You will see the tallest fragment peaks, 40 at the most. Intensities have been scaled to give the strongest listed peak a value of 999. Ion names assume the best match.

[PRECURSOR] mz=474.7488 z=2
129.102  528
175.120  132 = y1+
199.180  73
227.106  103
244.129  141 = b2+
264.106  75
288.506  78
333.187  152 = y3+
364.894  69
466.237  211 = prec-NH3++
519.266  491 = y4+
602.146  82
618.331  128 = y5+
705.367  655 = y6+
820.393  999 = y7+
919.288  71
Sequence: KDSVWSAR 0.99
Precursor error: +0.6 ppm; Share of listed intensity explained: 73%; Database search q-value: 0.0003; Protein: FAD-binding oxidoreductase (CPZ25_002245, A0A4P9C684); Position in protein: 321-328

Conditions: Derived from Eubacterium maltosivorans. Experimental condition: material: cells; medium: basal medium with 2.5 g/L peptone and 2.5 g/L yeast extract; treatment: carnitine; dose: 20 mM; time: late exponential phase. The protease here was trypsin. Instrument: Orbitrap Exploris 480, HCD.